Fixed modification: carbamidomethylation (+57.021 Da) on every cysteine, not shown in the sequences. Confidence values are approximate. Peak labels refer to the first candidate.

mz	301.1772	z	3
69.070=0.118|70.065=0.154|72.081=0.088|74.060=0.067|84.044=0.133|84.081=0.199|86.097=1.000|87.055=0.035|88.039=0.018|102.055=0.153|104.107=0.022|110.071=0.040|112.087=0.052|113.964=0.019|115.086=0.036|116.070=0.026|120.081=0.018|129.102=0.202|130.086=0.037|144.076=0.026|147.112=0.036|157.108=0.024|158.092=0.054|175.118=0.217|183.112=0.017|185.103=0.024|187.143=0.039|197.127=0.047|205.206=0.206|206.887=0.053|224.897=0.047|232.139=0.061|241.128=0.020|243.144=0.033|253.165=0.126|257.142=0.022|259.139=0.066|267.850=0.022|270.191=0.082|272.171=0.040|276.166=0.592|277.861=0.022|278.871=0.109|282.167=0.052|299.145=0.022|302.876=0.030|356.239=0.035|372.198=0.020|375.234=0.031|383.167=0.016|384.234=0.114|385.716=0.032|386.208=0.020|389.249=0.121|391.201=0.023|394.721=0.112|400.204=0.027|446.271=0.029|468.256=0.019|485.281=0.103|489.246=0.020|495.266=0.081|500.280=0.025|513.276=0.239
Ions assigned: {"74.060": "immonium T", "84.044": "immonium E-H2O", "86.097": "immonium L/I", "87.055": "immonium N", "102.055": "immonium E", "112.087": "immonium R-NH3", "157.108": "y1-H2O", "158.092": "y1-NH3", "175.118": "y1", "253.165": "b2-NH3", "257.142": "b4++", "259.139": "y2-NH3", "270.191": "b2", "276.166": "y2", "356.239": "a3", "384.234": "b3", "385.716": "y6-H2O++", "386.208": "y6-NH3++", "389.249": "y3", "394.721": "y6++", "485.281": "a4", "495.266": "b4-H2O", "500.280": "y4-H2O", "513.276": "b4"}
ID: LRNEITR
Conf.: very high
Monoisotopic mass: 900.5141 Da | Precursor error: -4.8 ppm | Explained intensity: 63% | Bonds covered: 6 of 6 | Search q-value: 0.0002 | Source protein: Cullin-associated NEDD8-dissociated protein 2 (Cand2, Q6ZQ73) | Location: 620-626

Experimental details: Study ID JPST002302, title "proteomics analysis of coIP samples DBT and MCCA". Sampled organism(s): Mus musculus. Conditions of this sample: genotype: wild type; treatment: anti-DBT antibody pull-down. Proteolysis: trypsin. Acquired on Q Exactive with HCD.